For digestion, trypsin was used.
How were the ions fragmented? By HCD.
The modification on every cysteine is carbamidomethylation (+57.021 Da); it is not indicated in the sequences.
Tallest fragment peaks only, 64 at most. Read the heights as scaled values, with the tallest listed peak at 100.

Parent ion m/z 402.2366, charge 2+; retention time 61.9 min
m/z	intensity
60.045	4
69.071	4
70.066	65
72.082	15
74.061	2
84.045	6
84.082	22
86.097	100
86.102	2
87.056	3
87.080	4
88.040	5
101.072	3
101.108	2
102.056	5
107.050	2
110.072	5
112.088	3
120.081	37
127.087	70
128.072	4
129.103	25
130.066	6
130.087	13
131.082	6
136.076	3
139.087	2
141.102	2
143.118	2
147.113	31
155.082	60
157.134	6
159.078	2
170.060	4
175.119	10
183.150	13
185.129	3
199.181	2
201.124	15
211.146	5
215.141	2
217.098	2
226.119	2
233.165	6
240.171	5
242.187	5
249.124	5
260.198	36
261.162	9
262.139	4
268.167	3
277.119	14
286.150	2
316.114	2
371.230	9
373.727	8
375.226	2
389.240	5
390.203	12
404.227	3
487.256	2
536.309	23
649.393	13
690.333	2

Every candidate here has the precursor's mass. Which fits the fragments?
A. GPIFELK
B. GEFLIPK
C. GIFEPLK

GPIFELK, option A. Matched b and y ions: 8 for A, 2 for B and 3 for C.

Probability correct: 99%
Peak assignments: {"70.07": "Imm-P", "84.05": "Imm-E-18", "84.08": "Imm-K-17", "86.10": "Imm-L/I", "101.11": "Imm-K", "102.06": "Imm-E", "120.08": "Imm-F", "127.09": "a2", "129.10": "y1-18", "130.09": "y1-17", "147.11": "y1", "155.08": "b2", "183.15": "internal-PI-28", "211.15": "internal-PI", "233.17": "internal-IF-28", "240.17": "a3", "242.19": "y2-18", "249.12": "internal-FE-28", "260.20": "y2", "261.16": "internal-IF", "268.17": "b3", "277.12": "internal-FE", "371.23": "y3-18", "373.73": "y6^2", "389.24": "y3", "390.20": "internal-IFE", "487.26": "internal-PIFE", "536.31": "y4", "649.39": "y5"}